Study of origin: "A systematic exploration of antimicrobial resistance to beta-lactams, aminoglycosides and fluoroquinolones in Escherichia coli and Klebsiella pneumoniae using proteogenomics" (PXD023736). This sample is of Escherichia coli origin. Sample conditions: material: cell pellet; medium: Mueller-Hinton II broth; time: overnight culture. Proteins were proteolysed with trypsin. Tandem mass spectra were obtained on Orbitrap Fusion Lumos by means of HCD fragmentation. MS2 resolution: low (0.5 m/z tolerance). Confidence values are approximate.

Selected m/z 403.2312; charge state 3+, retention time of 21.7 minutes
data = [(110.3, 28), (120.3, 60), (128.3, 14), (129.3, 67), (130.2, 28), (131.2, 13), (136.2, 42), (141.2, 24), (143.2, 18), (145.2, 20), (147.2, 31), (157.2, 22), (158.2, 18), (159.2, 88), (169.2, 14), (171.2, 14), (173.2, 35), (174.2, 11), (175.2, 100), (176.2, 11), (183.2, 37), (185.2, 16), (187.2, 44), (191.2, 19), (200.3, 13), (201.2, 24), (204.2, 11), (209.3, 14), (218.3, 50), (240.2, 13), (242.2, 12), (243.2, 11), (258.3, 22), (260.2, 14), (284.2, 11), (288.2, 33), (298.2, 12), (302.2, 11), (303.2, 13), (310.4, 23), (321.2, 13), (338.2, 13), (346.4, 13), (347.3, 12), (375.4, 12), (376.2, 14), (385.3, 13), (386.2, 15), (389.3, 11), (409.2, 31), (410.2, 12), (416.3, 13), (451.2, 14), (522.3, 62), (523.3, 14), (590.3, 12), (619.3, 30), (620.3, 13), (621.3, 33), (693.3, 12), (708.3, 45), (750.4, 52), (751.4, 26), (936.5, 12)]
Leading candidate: VTASVGSW[+3.9949]IKR (85%); else something unlisted (15%)
Modifications: oxidation to kynurenine on W8
Chemical formula: C53H90N16O16
Theoretical neutral mass: 1206.6721 Da
Error: -0.2 ppm
Matched intensity: 25%
Cleavages seen: 8 of 10
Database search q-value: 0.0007
Species: Escherichia coli
Residues whose order the peaks leave open: V1-T2, S7-W8
Peak assignments: 175.2 = y1+; 750.4 = y6+; 183.2 = b2-H2O+; 173.2 = a2+; 751.4 = y6+ isotope; 201.2 = b2+; 258.3 = b6++; 157.2 = y1-H2O+; 376.2 = y6++; 416.3 = y3+; 303.2 = y2+; 936.5 = y8+; 693.3 = y5+; 284.2 = y7+++